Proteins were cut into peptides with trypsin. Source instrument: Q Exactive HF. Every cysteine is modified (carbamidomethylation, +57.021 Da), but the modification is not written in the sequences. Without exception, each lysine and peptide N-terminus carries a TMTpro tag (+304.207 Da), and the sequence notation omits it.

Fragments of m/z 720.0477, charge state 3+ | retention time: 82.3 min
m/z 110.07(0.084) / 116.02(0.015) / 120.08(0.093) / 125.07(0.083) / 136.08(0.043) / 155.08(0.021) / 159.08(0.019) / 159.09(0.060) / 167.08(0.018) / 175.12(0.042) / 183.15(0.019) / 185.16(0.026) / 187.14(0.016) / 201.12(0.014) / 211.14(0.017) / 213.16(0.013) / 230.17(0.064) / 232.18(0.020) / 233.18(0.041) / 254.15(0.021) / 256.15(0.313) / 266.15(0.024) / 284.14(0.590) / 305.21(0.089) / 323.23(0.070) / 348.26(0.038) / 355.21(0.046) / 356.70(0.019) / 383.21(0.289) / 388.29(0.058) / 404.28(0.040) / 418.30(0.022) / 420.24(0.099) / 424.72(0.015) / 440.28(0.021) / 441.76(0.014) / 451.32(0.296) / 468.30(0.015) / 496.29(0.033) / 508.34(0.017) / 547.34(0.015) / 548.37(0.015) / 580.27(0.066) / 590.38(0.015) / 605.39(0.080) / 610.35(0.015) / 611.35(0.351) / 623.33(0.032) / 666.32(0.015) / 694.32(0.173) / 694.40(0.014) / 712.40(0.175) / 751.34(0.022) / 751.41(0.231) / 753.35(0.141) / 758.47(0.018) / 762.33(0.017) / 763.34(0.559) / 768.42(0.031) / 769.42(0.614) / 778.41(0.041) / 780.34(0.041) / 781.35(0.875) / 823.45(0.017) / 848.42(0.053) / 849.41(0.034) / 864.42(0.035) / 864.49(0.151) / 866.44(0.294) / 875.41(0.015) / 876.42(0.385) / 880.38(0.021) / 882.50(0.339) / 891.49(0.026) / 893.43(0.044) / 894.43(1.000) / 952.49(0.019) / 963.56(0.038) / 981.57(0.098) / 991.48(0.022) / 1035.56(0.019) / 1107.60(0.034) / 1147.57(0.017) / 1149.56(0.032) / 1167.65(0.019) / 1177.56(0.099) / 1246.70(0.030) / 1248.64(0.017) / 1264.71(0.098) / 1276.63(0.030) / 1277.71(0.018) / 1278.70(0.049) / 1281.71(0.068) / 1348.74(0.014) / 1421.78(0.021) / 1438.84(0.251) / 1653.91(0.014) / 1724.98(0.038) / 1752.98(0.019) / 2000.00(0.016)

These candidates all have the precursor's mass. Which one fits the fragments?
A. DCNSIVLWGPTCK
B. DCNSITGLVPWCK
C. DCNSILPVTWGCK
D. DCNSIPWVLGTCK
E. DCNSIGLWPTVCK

Option D. Matched b and y ions by option: 10 for A, 8 for B, 8 for C, 18 for D and 8 for E.

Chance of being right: 0.99
Fragment assignments: 159.08 internal GT, 159.09 immonium W, 183.15 internal IP-CO, 185.16 internal VL-CO, 201.12 internal SI, 211.14 internal IP, 213.16 internal VL, 256.15 internal PW-CO, 284.14 internal PW, 305.21 cleaved tag, 356.70 y3²⁺, 383.21 internal PWV, 420.24 b1, 441.76 y5²⁺, 451.32 y1, 496.29 internal IPWV, 580.27 b2, 611.35 y2, 666.32 a3, 694.32 b3, 712.40 y3, 751.41 y4-H2O, 753.35 a4, 763.34 b4-H2O, 769.42 y4, 781.35 b4, 864.49 y5-H2O, 866.44 a5, 876.42 b5-H2O, 882.50 y5, 894.43 b5, 963.56 y6-H2O, 981.57 y6, 991.48 b6, 1167.65 y7, 1177.56 b7, 1246.70 y8-H2O, 1248.64 a8, 1264.71 y8, 1276.63 b8